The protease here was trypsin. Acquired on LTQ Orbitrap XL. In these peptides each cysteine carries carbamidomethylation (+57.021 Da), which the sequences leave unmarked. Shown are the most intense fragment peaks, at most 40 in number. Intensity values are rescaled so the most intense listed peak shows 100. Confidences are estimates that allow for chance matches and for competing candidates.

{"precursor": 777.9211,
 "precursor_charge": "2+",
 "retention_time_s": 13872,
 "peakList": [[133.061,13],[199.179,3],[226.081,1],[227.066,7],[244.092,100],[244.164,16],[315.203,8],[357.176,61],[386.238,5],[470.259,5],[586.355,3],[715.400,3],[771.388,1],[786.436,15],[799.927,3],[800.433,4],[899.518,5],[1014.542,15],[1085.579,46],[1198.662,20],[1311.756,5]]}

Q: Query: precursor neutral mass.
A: 1553.828 Da = 2 × (m/z − 1.00728).

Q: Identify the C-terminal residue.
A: K (lysine).

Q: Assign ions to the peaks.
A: y2 244.164 | y3 315.203 | y4 386.238 | y6 586.355 | y7 715.400 | y8 786.436 | y9 899.518 | y10 1014.542 | y11 1085.579 | y12 1198.662 | y13 1311.756 | b2 244.092 | b3 357.176 | b4 470.259 | b2-H2O 226.081 | b2-NH3 227.066

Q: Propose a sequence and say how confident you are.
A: DQLIADIAESIAAPK (confident, 99%)

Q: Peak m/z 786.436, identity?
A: m/z 786.436 is assigned as y8, that is, the last 8 residues (AESIAAPK), charge 1+.

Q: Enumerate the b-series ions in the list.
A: b2, b3 and b4.